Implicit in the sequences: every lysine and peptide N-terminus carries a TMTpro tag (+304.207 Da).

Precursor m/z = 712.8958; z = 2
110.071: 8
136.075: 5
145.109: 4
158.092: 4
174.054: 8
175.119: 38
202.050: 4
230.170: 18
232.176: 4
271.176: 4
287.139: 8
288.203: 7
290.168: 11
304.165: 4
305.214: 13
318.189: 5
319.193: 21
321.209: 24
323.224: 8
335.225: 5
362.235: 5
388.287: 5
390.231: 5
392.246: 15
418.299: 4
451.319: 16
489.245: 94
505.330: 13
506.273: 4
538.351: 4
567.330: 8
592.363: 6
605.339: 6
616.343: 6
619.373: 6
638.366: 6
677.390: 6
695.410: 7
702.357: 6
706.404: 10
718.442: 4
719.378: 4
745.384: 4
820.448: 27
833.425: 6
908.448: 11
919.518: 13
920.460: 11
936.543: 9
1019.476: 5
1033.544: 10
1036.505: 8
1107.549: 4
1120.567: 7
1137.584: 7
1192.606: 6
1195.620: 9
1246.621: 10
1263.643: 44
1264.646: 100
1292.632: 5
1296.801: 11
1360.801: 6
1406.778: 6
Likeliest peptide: SISNNVW[Dioxidation]IR [very likely]
Modified residues: dioxidation on W7; Theoretical neutral mass: 1423.7744 Da; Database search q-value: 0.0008; Protein: Cubilin (Cubn, Q9JLB4); Location: 789-797
Annotated peaks:
110.071: 8 none
136.075: 5 none
145.109: 4 none
158.092: 4 y1-NH3
174.054: 8 none
175.119: 38 y1
202.050: 4 none
230.170: 18 none
232.176: 4 none
271.176: 4 y2-NH3
287.139: 8 none
288.203: 7 y2
290.168: 11 none
304.165: 4 none
305.214: 13 whole tag
318.189: 5 none
319.193: 21 none
321.209: 24 none
323.224: 8 none
335.225: 5 none
362.235: 5 none
388.287: 5 none
390.231: 5 none
392.246: 15 b1
418.299: 4 none
451.319: 16 none
489.245: 94 y3-NH3
505.330: 13 b2
506.273: 4 y3
538.351: 4 none
567.330: 8 none
592.363: 6 b3
605.339: 6 y4
616.343: 6 none
619.373: 6 none
638.366: 6 none
677.390: 6 none
695.410: 7 none
702.357: 6 y5-NH3
706.404: 10 b4
718.442: 4 none
719.378: 4 y5
745.384: 4 none
820.448: 27 b5
833.425: 6 y6
908.448: 11 none
919.518: 13 b6
920.460: 11 y7
936.543: 9 none
1019.476: 5 none
1033.544: 10 y8
1036.505: 8 none
1107.549: 4 none
1120.567: 7 b7-NH3
1137.584: 7 b7
1192.606: 6 none
1195.620: 9 none
1246.621: 10 none
1263.643: 44 none
1264.646: 100 none
1292.632: 5 none
1296.801: 11 none
1360.801: 6 none
1406.778: 6 none

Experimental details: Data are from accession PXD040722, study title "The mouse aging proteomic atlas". In terms of species, the sample is from Mus musculus. Recorded for this sample: strain: C57BL/6J; genotype: wild type; mixed in run: ages 6, 15, 24 and 30 months. The peptides result from digestion with trypsin. The instrument in this experiment was Orbitrap Fusion Lumos.